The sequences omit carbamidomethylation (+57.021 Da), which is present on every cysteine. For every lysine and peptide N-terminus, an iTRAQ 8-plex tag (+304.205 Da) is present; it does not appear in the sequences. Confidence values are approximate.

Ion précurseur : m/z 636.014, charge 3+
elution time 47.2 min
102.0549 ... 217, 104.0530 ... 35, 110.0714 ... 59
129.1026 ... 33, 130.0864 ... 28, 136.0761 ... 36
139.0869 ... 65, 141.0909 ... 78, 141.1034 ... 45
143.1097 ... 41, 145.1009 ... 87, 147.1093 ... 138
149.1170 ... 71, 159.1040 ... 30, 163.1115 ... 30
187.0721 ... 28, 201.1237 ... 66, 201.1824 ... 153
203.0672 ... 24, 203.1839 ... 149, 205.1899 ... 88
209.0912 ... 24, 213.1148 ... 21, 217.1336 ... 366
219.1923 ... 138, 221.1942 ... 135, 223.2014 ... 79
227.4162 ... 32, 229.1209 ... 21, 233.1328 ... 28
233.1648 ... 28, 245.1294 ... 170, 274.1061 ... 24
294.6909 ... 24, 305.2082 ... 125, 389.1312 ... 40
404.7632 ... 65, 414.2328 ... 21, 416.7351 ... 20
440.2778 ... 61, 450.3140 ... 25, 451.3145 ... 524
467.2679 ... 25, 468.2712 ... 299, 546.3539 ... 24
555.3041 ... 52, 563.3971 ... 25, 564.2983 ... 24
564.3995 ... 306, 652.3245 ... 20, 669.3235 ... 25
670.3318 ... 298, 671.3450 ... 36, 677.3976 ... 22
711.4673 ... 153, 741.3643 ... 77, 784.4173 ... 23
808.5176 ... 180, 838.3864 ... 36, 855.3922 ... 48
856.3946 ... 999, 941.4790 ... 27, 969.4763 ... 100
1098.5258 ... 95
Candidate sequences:
1. YSDADIEPFLK, near certain, 99%
Modifications: only the fixed ones | Formula: C74[13C]14H136N18[15N]2O26 | Share of listed intensity explained: 68% | Bonds covered: 10 of 10 | Organism: Capra hircus
Peaks accounted for:
- 451.3145: y1
- 564.3995: y2
- 711.4673: y3
- 808.5176: y4
- 404.7632: y4++
- 468.2712: b1
- 555.3041: b2
- 670.3318: b3
- 741.3643: b4
- 856.3946: b5
- 969.4763: b6
- 1098.5258: b7
- 652.3245: b3-H2O
- 838.3864: b5-H2O
- 440.2778: a1
- 941.4790: a6
- 187.0721: internal DA
- 203.0672: internal SD
- 217.1336: internal PF-CO
- 245.1294: internal PF
- 389.1312: internal SDAD
- 102.0549: imm E
- 136.0761: imm Y
- 305.2082: intact tag

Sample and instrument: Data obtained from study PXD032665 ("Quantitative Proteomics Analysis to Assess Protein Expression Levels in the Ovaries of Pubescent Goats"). The biological source of the sample is Capra hircus. Recorded for this sample: strain: Anhui white goat; material: ovary; itraq mix: prepubertal and pubertal ovaries. The digesting enzyme was trypsin. The experiment used Q Exactive HF as its mass spectrometer.